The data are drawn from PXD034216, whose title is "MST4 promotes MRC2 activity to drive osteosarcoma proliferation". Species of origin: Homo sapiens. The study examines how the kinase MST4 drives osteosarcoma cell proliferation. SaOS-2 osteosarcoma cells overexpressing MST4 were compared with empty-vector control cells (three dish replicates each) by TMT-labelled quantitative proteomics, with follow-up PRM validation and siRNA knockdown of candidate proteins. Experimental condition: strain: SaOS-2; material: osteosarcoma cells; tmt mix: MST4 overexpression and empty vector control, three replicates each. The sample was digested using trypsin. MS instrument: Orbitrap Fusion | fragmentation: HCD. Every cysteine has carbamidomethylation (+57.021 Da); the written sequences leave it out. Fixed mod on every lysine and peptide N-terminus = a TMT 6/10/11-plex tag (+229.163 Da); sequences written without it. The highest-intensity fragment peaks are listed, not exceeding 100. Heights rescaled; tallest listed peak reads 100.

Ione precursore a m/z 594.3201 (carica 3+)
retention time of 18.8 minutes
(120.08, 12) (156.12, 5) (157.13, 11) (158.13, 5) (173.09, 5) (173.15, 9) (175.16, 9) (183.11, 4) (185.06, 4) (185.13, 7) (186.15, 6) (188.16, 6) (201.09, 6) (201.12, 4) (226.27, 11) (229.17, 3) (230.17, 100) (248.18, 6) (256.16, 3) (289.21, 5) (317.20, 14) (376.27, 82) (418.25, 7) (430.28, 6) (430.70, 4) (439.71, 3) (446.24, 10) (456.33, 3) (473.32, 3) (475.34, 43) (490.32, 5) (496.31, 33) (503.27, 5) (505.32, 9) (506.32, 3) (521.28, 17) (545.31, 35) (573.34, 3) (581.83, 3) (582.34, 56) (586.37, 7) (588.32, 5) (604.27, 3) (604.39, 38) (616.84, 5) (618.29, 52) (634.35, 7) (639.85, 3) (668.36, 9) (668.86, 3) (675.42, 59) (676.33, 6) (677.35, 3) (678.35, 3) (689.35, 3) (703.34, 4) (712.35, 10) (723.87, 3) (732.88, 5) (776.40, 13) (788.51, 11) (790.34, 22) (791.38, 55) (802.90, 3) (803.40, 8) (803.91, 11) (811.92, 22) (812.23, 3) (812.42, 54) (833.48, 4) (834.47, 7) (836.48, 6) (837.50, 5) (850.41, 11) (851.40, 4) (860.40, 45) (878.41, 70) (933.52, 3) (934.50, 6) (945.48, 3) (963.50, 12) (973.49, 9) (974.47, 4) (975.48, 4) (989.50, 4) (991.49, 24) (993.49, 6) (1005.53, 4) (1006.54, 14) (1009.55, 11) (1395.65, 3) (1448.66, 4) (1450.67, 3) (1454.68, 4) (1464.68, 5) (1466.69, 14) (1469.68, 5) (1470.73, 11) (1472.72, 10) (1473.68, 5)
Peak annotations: 376.27 y1, 505.32 y2, 634.35 y3, 496.31 y4 2+, 582.34 y6 2+, 639.85 y7 2+, 668.36 y8 2+, 732.88 y9 2+, 317.20 b1, 446.24 b2, 503.27 b3, 618.29 b4, 790.34 b6, 703.34 b9 2+, 545.31 y5-NH3 2+, 723.87 y9-H2O 2+, 289.21 a1, 418.25 a2, 588.32 precursor-H2O 3+, 230.17 cleaved tag
Top hit: SEGDGDKEEK (confident, 99%)
Mods: only the fixed ones; Elemental formula: C66[13C]12H128N15[15N]3O28; Matched intensity: 35%; Backbone bonds with an ion: 8 of 9; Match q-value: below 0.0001; Protein: Serrate RNA effector molecule homolog (SRRT, Q9BXP5); Protein's organism: Homo sapiens; Order not fixed by the main ion series: G5-D6